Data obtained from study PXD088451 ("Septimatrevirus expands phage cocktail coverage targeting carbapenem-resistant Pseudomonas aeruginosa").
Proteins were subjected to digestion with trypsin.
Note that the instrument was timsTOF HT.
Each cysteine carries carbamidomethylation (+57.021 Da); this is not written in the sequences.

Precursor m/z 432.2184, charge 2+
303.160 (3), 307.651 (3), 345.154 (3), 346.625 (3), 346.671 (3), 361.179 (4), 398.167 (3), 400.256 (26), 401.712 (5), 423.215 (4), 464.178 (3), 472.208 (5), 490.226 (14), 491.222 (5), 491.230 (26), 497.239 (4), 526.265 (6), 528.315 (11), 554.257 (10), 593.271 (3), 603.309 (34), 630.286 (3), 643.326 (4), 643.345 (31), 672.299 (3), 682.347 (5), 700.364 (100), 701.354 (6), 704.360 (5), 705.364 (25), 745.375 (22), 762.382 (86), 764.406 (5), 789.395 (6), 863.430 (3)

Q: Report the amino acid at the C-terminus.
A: K, that is, lysine.

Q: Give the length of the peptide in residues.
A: 9 residues long.

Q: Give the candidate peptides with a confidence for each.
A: YGDGAPGVK [high, 98%]

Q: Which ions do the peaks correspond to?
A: 400.256 [y4], 423.215 [p-H2O++], 464.178 [b5], 528.315 [y6], 643.345 [y7], 682.347 [y8-H2O], 700.364 [y8], 863.430 [p]

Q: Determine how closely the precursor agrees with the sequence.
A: Calc. m/z 432.2165, error +4.4 ppm.

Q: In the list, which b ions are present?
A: b5.

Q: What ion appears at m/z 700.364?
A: m/z 700.364 represents y8, namely the last 8 residues (GDGAPGVK), charge 1+.